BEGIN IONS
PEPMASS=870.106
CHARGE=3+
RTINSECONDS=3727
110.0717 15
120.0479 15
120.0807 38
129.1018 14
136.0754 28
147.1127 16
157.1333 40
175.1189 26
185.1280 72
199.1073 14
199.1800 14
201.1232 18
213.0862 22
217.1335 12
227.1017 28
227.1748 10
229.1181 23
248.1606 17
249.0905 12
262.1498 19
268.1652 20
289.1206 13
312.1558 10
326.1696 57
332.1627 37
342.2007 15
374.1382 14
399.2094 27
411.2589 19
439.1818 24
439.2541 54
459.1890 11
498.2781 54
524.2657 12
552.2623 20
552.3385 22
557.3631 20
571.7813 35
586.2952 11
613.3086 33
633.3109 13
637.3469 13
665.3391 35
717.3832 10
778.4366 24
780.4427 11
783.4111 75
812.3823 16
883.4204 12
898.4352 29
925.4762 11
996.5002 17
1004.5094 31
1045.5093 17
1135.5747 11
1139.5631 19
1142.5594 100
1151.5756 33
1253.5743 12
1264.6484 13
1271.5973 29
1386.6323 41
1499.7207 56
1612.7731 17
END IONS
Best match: ALM(ox)PEPDLLILDEPFDGLDVHSR
Chance of being right: 99%
Other candidates: -
PTMs: oxidation on M3 | Explained intensity: 72% | Residues the ladder does not order: A1-L2, P4-L8, G17-L18
Peaks accounted for: y1+ +R (175.1189) | y2+ +S (262.1498) | y3+ +H (399.2094) | y4+ +V (498.2781) | y5+ +D (613.3086) | y7+ +GL (783.4111) | y8+ +D (898.4352) | y9+ +F (1045.5093) | y10+ +P (1142.5594) | y10++ (571.7813) | y11+ +E (1271.5973) | y12+ +D (1386.6323) | y13+ +L (1499.7207) | y14+ +I (1612.7731) | b2+ +AL (185.1280) | b3+ +M(ox) (332.1627) | b8+ (883.4204) | b9+ +L (996.5002) | y11-H2O+ (1253.5743) | b3-CH4SO+ (268.1652) | a2+ (157.1333) | internal PE-CO (199.1073) | internal LL-CO (199.1800) | internal DL-CO (201.1232) | internal PD (213.0862) | internal PE (227.1017) | internal LL (227.1748) | internal DL (229.1181) | internal PDL (326.1696) | internal DLL (342.2007) | internal M(ox)PE (374.1382) | internal PEPD (439.1818) | internal PDLL (439.2541) | internal PEPDL (552.2623) | internal PDLLI (552.3385) | immonium H (110.0717) | immonium F (120.0807)

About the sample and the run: The protein sample was treated with trypsin for digestion. Instrument: Q Exactive (fragmentation by HCD).